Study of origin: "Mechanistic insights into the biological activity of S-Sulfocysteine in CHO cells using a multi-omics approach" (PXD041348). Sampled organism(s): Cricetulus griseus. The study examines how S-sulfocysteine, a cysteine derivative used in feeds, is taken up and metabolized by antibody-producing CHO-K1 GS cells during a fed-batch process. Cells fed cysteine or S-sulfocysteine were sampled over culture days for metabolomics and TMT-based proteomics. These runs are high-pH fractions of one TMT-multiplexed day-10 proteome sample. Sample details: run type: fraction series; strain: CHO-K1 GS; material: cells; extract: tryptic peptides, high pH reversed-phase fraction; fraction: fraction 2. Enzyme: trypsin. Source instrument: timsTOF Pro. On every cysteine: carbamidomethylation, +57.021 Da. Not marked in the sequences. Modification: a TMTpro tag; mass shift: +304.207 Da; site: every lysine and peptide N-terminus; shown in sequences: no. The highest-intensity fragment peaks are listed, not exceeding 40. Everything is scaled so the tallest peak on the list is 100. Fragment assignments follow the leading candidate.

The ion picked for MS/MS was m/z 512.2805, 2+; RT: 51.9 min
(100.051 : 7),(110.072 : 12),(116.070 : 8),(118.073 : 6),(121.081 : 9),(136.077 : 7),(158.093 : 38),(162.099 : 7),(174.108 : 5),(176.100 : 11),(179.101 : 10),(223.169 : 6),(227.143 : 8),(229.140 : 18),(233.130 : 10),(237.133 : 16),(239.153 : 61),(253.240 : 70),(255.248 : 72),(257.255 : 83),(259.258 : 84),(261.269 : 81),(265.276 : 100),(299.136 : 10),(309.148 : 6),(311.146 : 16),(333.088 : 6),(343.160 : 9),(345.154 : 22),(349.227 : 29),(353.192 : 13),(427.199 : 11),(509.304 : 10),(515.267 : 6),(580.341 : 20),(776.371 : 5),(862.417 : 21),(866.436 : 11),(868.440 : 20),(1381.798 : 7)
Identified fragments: 158.093 (y1-NH3), 427.199 (y4-NH3), 509.304 (b2), 515.267 (y5), 580.341 (b3)
Suggested sequence: GFAPDGR (0.85)
Modified residues: only the fixed ones; Calculated mass: 1022.5470 Da; Precursor error: -0.5 ppm; Explained intensity: 9%; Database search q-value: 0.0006